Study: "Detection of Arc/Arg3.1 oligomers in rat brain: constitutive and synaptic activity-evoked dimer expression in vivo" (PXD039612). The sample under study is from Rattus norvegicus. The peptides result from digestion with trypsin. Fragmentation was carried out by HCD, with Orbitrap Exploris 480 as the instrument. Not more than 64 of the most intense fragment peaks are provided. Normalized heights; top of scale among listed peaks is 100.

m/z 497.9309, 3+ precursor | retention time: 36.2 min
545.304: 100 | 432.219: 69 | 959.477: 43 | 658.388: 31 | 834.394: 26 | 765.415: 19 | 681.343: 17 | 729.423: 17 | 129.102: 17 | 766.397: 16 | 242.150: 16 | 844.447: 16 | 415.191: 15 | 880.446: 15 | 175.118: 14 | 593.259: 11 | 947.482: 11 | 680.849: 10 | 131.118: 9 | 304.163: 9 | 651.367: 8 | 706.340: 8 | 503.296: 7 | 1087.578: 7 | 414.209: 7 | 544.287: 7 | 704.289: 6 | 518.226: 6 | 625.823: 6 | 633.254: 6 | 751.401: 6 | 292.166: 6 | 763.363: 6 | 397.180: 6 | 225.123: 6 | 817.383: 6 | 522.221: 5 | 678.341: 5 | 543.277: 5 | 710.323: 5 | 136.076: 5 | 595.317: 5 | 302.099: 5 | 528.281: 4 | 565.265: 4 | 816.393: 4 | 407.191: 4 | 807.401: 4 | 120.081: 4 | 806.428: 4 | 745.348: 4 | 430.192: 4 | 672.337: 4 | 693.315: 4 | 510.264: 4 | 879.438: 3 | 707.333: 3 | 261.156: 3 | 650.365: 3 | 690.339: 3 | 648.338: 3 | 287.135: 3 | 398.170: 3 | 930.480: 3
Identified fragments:
y1 +R 175.118
y2 +E 304.163
y3 +Q 432.219
y4 +I 545.304
y5 +L 658.388
y6 +A 729.423
y7 +D 844.447
y8 +D 959.477
y9 +K 1087.578
y9^2+ 544.287
y10^2+ +Y 625.823
b2 +LQ 242.150
b5 +YKD 648.338
b6 +D 763.363
b7 +A 834.394
b8 +L 947.482
y2-NH3 287.135
y3-H2O 414.209
y3-NH3 415.191
y4-NH3 528.281
y11-H2O^2+ 680.849
y11-NH3^2+ 681.343
b2-NH3 225.123
b6-H2O 745.348
b7-H2O 816.393
b7-NH3 817.383
internal YK 292.166
internal DDA 302.099
internal YKD 407.191
internal KDDA 430.192
internal YKDD 522.221
imm(Y) 136.076
Interpretation: LQYKDDALIQER
Certainty: near certain, 99%
Monoisotopic mass: 1490.7729 Da
Matched intensity: 70%
Backbone bonds with an ion: 10 of 11
Observed mass: 1490.771 Da
Order not shown by the fragments: L1-Q2